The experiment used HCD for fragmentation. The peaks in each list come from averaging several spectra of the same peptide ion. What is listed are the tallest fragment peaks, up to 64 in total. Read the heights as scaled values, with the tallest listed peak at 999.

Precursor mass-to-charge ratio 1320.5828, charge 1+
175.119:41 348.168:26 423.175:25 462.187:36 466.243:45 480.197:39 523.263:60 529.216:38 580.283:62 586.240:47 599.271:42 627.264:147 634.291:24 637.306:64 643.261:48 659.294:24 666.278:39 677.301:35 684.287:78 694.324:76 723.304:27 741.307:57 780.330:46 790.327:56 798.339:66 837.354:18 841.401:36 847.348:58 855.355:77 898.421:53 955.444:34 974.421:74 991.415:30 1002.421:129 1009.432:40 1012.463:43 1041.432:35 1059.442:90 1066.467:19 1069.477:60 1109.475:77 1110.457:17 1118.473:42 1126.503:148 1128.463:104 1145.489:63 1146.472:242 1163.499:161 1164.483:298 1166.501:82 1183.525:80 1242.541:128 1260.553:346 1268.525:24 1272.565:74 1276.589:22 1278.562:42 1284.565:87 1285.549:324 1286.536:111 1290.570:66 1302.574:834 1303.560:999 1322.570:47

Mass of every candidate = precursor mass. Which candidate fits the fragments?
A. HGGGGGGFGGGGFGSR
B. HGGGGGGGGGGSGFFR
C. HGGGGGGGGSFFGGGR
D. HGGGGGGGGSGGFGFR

Chosen: A (HGGGGGGFGGGGFGSR). Series b and y, matched ions: 23 for A, 11 for B, 11 for C and 11 for D.

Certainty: 99%
Peaks accounted for: 175.119 y(1), 423.175 b(6), 466.243 y(4), 480.197 b(7), 523.263 y(5), 580.283 y(6), 599.271 a(8), 627.264 b(8), 637.306 y(7), 666.278 b(9)-H2O, 677.301 y(8)-NH3, 684.287 b(9), 694.324 y(8), 723.304 b(10)-H2O, 741.307 b(10), 798.339 b(11), 841.401 y(9), 855.355 b(12), 898.421 y(10), 955.444 y(11), 974.421 a(13), 1002.421 b(13), 1012.463 y(12), 1041.432 b(14)-H2O, 1059.442 b(14), 1069.477 y(13), 1109.475 y(14)-NH3, 1118.473 a(15), 1126.503 y(14), 1128.463 b(15)-H2O, 1146.472 b(15), 1166.501 y(15)-NH3, 1183.525 y(15), 1302.574 parent-H2O, 1303.560 parent-NH3